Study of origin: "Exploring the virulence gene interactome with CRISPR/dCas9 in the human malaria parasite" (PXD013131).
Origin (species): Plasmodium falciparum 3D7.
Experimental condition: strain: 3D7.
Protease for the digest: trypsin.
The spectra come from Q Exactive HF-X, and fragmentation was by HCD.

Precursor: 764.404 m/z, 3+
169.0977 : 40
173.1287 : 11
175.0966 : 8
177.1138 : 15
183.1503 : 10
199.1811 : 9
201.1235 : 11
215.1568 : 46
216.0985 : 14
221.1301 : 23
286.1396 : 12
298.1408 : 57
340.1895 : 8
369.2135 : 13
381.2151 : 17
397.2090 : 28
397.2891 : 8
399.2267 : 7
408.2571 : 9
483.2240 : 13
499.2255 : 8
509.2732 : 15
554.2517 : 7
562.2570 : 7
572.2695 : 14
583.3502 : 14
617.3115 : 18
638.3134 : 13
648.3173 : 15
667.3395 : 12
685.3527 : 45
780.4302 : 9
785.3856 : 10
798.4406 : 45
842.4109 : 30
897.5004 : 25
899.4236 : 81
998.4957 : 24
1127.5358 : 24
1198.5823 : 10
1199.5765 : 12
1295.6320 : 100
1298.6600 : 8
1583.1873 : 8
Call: SQADVALLVVPAEVGGFEGAFSK - firm, 99%
Modified residues: none; Explained intensity: 74%; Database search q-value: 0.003; From protein: Elongation factor 1-alpha (PF3D7_1357000, Q8I0P6); Protein's organism: Plasmodium falciparum; Measured neutral mass: 2290.190 Da; Cleavage: one end was not made by the enzyme
Peak identities:
381.2151 → y3
509.2732 → y5
638.3134 → y6
785.3856 → y7
842.4109 → y8
899.4236 → y9
998.4957 → y10
1127.5358 → y11
1198.5823 → y12
1295.6320 → y13
648.3173 → y13(2+)
216.0985 → b2
572.2695 → b6
685.3527 → b7
798.4406 → b8
897.5004 → b9
483.2240 → b5-H2O
554.2517 → b6-H2O
667.3395 → b7-H2O
780.4302 → b8-H2O
169.0977 → internal PA
286.1396 → internal ADV
298.1408 → internal PAE
397.2090 → internal VPAE
399.2267 → internal DVAL
1199.5765 → y12 isotope